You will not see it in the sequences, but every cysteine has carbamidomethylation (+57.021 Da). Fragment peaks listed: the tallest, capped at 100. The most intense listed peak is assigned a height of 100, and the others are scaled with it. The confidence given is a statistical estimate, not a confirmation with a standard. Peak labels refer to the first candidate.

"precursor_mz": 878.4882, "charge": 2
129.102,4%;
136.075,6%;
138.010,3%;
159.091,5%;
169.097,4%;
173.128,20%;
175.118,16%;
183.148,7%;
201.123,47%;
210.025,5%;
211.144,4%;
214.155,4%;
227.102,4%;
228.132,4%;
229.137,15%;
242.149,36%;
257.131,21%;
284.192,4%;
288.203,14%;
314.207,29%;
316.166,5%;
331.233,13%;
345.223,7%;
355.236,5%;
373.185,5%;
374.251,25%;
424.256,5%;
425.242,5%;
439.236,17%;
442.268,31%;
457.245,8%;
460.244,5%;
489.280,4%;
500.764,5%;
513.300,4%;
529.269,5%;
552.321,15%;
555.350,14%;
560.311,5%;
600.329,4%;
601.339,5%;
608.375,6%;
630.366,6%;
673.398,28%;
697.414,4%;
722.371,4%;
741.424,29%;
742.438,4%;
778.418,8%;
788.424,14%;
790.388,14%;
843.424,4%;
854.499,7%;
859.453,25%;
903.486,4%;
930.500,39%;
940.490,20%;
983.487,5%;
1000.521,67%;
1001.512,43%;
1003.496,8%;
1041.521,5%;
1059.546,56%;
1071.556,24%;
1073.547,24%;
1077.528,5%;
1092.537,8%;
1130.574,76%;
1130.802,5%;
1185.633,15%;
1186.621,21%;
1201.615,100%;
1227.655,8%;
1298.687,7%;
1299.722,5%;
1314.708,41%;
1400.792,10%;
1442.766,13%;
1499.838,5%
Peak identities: 175.118 y1, 374.251 y3, 489.280 y4, 560.311 y5, 673.398 y6, 788.424 y7, 859.453 y8, 930.500 y9, 1059.546 y10, 1130.574 y11, 1201.615 y12, 1314.708 y13, 1442.766 y14, 778.418 y15(2+), 201.123 b2, 314.207 b3, 442.268 b4, 555.350 b5, 697.414 b7, 457.245 y9-NH3(2+), 1041.521 y10-H2O, 424.256 b4-H2O, 425.242 b4-NH3, 608.375 b6-H2O, 173.128 a2, 214.155 internal LQ-CO, 242.149 internal LQ, 355.236 internal LLQ
Top hit: SLLQLAAEAADLADKAR
Reliability: 99%
Elemental formula: C75H130N22O26; Monoisotopic mass: 1754.9527 Da; Precursor mass error: +5.2 ppm; Bonds covered: 14 of 16; Protein: Dihydrolipoyllysine-residue acetyltransferase component of pyruvate dehydrogenase complex (aceF, Q59638); Protein positions: 435-451; Residues the ladder does not order: S1-L2, K15-A16
Probable second peptide in the scan: LFNEFAELAGPFAGVAPLCLENVR, charge 3, m/z 878.79; its peaks: 790.388 y6, 1000.521 y8, 1071.556 y9, 1092.537 b10, 1227.655 y11, 1298.687 y12

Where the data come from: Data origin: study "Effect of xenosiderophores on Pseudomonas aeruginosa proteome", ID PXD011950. Sample organism: Pseudomonas aeruginosa PAO1. Recorded for this sample: strain: PAO1; material: cell lysate; medium: iron-starvation medium. The digestion used trypsin. Run on Q Exactive.